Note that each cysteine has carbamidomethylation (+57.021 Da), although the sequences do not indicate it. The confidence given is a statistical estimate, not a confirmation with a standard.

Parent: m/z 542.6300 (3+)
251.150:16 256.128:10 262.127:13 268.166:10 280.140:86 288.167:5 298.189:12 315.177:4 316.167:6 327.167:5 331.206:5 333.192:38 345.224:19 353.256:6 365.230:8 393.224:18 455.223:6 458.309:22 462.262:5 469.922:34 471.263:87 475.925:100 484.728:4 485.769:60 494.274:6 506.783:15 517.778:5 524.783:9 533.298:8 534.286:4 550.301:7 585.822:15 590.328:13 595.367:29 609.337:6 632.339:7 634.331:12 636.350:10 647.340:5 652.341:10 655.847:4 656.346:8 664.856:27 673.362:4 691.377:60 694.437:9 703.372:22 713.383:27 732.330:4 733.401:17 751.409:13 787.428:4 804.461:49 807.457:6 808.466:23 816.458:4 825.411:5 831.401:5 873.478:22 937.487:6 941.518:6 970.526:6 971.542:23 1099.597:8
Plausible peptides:
- LSPGTAQYNVHLGLR, probability 0.99
PTMs: none
Monoisotopic mass: 1624.8685 Da
Precursor mass error: -0.2 ppm
Matched intensity: 31%
Backbone bonds with an ion: 10 of 14
Order not fixed by the main ion series: L1-S2, Y8-N9, G13-R15
Peak labels:
345.224	y3
458.309	y4
595.367	y5
298.189	y5++
694.437	y6
971.542	y8
1099.597	y9
550.301	y9++
585.822	y10++
636.350	y11++
664.856	y12++
713.383	y13++
475.925	y13+++
655.847	y12-H2O++
656.346	y12-NH3++
256.128	internal PGT
327.167	internal PGTA
455.223	internal PGTAQ

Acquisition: The specimen is from Myxococcus xanthus. Conditions of this sample: material: cells; treatment: biotin 100 µM and cephalexin 35 µg/ml; time: 4 h; medium: 1% CTT liquid medium; extract: streptavidin enrichment of biotinylated proteins, on-bead tryptic digest. Enzymatic digestion was performed using trypsin. Precursors were fragmented using HCD; instrument: Orbitrap Exploris 480.